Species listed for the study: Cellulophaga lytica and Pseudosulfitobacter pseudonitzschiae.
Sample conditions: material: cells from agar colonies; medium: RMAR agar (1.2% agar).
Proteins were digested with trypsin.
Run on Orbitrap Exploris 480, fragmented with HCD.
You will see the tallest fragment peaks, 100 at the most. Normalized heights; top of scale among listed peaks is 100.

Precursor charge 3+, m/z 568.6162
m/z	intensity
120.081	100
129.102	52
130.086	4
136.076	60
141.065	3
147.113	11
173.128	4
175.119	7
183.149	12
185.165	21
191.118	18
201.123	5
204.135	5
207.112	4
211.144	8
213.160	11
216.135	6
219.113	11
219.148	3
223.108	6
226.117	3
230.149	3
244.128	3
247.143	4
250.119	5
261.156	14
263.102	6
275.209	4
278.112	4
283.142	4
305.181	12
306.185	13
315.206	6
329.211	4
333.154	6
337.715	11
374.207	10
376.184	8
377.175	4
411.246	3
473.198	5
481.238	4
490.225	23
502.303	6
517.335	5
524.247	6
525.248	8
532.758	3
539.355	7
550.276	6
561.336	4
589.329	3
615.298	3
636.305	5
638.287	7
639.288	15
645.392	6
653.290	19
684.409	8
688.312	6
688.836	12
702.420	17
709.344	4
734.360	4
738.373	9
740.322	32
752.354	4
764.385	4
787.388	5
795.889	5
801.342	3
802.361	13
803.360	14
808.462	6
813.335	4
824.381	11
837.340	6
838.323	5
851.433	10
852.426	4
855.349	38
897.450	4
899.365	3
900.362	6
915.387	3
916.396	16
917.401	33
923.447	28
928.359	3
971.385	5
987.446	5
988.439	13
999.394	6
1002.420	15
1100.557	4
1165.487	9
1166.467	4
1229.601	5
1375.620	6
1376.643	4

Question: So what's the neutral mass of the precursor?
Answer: It comes to 1702.827 Da, via (m/z − 1.00728) × 3.

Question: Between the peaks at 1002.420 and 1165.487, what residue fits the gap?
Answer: A difference of 163.067 is observed; it matches tyrosine (Y), residue mass 163.063.

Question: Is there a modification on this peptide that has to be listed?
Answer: No, nothing to report.

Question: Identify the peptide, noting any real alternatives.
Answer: LSKPIYFDSYNDNK, probability 0.99

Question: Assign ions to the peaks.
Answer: 120.081 F immonium, 129.102 y1-H2O, 130.086 y1-NH3, 136.076 Y immonium, 147.113 y1, 173.128 a2, 183.149 PI-CO internal, 201.123 b2, 211.144 PI internal, 216.135 SK internal, 244.128 y2-NH3, 250.119 YN-CO internal, 261.156 y2, 263.102 FD internal, 278.112 YN internal, 374.207 PIY internal, 376.184 y3, 473.198 y4-NH3, 490.225 y4, 502.303 KPIY internal, 539.355 b5, 636.305 PIYFD internal, 653.290 y5, 684.409 b6-H2O, 688.312 y11++, 702.420 b6, 740.322 y6, 752.354 y12++, 837.340 y7-H2O, 838.323 y7-NH3, 855.349 y7, 1002.420 y8, 1165.487 y9, 1375.620 y11
Likely interfering peptide: TKVFEEYYQLEKK, charge 3, m/z 568.97; its peaks: 230.149 b2, 275.209 y2, 517.335 y4, 645.392 y5, 808.462 y6, 1100.557 y8, 1229.601 y9